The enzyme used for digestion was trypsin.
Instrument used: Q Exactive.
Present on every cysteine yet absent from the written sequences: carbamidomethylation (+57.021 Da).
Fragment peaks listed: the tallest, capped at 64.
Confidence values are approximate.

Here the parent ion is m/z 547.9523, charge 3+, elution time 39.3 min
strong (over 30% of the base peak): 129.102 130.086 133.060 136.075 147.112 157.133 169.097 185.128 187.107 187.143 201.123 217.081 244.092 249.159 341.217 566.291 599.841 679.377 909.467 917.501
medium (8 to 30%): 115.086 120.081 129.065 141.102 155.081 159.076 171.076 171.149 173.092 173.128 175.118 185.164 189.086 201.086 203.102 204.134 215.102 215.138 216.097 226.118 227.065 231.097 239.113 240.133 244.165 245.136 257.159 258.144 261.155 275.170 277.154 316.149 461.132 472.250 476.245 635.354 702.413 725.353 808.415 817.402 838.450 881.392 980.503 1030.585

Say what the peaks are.
y1 = 147.112, y6 = 702.413, y8 = 917.501, y9 = 1030.585, y11(2+) = 599.841, y12(2+) = 635.354, b2 = 244.092, y1-H2O = 129.102, y1-NH3 = 130.086, b2-NH3 = 227.065, a2 = 216.097

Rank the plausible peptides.
DQEAPALSQAELNKK
Certainty: almost certain, 99%
Could also be: nothing close
Probable co-eluting peptide: LATELYQQK (2+), giving b2 = 185.128, y2 = 275.170, y4 = 566.291, y5 = 679.377, y6 = 808.415, y7 = 909.467, y8 = 980.503